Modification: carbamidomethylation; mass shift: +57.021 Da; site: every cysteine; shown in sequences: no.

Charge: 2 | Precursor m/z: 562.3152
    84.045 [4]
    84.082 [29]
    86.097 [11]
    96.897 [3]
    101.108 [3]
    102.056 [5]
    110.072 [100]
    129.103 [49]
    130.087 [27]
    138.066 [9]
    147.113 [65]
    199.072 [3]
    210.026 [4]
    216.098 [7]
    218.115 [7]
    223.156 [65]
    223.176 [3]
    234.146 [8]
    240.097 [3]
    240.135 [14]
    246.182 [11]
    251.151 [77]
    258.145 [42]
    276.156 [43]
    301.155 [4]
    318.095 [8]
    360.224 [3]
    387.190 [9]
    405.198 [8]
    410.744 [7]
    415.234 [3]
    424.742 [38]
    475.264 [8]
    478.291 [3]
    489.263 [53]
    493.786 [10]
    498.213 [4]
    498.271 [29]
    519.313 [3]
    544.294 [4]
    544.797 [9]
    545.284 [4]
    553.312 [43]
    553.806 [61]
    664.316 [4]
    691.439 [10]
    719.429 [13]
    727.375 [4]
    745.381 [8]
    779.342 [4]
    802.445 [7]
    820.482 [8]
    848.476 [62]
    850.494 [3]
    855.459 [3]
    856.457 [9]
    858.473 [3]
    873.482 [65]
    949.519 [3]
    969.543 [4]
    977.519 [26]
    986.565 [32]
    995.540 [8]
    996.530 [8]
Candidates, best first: {"HLARQLEEK": "99%"}
Modifications: none; Calculated mass: 1122.6146 Da; Precursor mass error: +1.1 ppm; Intensity explained: 83%; Bonds covered: 7 of 8; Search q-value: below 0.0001; Neutral mass: 1122.616 Da; Order taken from the database: Q5-L6
Assigned peaks: 84.045 immonium E-H2O, 84.082 immonium K-NH3, 86.097 immonium L/I, 101.108 immonium K, 102.056 immonium E, 110.072 immonium H, 129.103 y1-H2O+, 130.087 y1-NH3+, 147.113 y1+, 223.156 a2+, 251.151 b2+, 258.145 y2-H2O+, 276.156 y2+, 360.224 b6++, 387.190 y3-H2O+, 405.198 y3+, 424.742 b7++, 478.291 b4+, 489.263 b8++, 493.786 y8++, 553.312 parent-H2O++, 553.806 parent-NH3++, 691.439 a6+, 719.429 b6+, 802.445 y6+, 820.482 a7+, 848.476 b7+, 856.457 y7-NH3+, 873.482 y7+, 949.519 a8+, 969.543 y8-NH3+, 977.519 b8+, 986.565 y8+

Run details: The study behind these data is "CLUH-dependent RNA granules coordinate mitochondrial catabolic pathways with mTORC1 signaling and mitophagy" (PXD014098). The sample derives from Mus musculus. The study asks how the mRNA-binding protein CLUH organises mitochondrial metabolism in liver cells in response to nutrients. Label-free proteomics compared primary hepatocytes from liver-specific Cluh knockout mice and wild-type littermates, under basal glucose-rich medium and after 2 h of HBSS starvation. Sample details: material: primary hepatocytes; genotype: liver-specific Cluh knockout. Digestion protease: trypsin. Acquisition: HCD on Q Exactive.